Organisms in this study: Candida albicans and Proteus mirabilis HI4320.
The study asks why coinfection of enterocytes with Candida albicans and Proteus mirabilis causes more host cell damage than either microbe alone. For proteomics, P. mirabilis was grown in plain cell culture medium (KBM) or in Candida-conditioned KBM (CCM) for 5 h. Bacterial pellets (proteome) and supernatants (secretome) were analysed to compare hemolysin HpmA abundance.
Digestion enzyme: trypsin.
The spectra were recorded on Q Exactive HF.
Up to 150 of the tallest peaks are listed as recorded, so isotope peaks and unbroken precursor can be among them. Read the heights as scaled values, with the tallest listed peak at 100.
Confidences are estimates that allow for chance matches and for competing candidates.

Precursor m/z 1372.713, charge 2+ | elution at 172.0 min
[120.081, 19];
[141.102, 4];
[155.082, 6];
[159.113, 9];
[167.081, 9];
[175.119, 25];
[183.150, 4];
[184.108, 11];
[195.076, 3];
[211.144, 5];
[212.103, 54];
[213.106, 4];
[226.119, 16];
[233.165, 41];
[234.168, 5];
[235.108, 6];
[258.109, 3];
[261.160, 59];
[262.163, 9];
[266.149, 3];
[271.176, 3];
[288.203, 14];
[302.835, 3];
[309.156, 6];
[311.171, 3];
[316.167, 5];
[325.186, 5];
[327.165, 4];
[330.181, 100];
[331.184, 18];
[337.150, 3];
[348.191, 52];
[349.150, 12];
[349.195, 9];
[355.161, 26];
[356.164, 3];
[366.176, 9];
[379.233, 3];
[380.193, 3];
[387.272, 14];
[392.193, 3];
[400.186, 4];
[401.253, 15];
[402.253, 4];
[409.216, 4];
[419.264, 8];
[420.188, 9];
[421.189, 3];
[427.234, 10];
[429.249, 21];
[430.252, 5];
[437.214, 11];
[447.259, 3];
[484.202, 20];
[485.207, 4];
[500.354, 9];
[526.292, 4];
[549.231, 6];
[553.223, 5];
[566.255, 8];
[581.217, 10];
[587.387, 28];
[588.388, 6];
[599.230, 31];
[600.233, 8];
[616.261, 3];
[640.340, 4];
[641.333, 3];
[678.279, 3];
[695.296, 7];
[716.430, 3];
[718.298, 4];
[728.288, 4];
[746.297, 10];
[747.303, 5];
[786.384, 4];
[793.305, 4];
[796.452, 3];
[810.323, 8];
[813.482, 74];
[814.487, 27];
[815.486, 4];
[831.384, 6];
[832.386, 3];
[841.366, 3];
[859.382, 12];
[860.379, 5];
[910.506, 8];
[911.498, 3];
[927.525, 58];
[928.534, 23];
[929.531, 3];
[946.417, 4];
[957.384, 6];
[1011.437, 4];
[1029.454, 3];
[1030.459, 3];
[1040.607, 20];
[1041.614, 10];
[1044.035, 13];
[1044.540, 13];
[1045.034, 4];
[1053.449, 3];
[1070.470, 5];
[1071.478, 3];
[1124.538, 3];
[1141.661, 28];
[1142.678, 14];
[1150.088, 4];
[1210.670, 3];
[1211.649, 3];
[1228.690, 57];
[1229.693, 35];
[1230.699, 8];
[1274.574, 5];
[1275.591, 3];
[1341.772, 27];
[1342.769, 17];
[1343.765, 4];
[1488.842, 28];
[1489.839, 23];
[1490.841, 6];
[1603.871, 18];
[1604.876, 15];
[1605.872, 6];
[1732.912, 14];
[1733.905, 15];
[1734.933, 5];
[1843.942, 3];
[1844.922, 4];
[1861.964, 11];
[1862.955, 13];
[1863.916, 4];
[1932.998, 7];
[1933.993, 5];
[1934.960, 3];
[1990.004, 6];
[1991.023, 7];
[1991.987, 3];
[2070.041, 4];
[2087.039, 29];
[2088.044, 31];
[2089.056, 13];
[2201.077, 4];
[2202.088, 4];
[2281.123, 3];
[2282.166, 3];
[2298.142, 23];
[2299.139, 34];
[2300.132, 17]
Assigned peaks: 175.119 y1 +R, 288.203 y2 +I, 387.272 y3 +V, 500.354 y4 +L, 587.387 y5 +S, 716.430 y6 +E, 813.482 y7 +P, 927.525 y8 +N, 1040.607 y9 +I, 1141.661 y10 +T, 1228.690 y11 +S, 1341.772 y12 +L, 1488.842 y13 +F, 1603.871 y14 +D, 1732.912 y15 +E, 1861.964 y16 +E, 1932.998 y17 +A, 1990.004 y18 +G, 1044.035 y19^2 +P, 2298.142 y21 +PN, 261.160 b2 +LF, 348.191 b3 +S, 447.259 b4 +V, 271.176 y2-17, 796.452 y7-17, 910.506 y8-17, 1210.670 y11-18, 1843.942 y16-18, 1844.922 y16-17, 2070.041 y19-17, 2281.123 y21-17, 330.181 b3-18, 429.249 b4-18, 640.340 b6-18, 641.333 b6-17, 233.165 a2, 419.264 a4, 155.082 int PG, 184.108 int PN-28, 212.103 int PN, 226.119 int PGA, 235.108 int FS, 258.109 int GAE, 309.156 int PNP, 311.171 int VPN, 325.186 int INP, 355.161 int PGAE, 366.176 int PNPG, 437.214 int PNPGA, 484.202 int PGAEE, 566.255 int PNPGAE, 599.230 int PGAEED, 120.081 imm F, 213.106 int PN+i, 234.168 a2+i, 262.163 b2+i, 331.184 b3-18+i, 349.195 b3+i, 356.164 int PGAE+i, 430.252 b4-18+i, 485.207 int PGAEE+i, 588.388 y5+i, 600.233 int PGAEED+i, 814.487 y7+i, 815.486 y7+2i, 928.534 y8+i, 929.531 y8+2i, 1041.614 y9+i, 1044.540 y19^2+i, 1045.034 y19^2+2i, 1229.693 y11+i, 1230.699 y11+2i, 1342.769 y12+i, 1343.765 y12+2i, 1489.839 y13+i, 1490.841 y13+2i, 1604.876 y14+i, 1605.872 y14+2i, 1733.905 y15+i, 1862.955 y16+i, 1933.993 y17+i, 1991.023 y18+i, 2299.139 y21+i, 2300.132 y21+2i
Top candidate: LFSVPNPGAEEDFLSTINPESLVIR, 99%
Mods: none | Elemental formula: C124H194N30O40 | Calculated mass: 2743.4069 Da | Species: Proteus mirabilis | Neutral mass: 2743.411 Da | Stretches of unproven order: L1-F2, P5-N6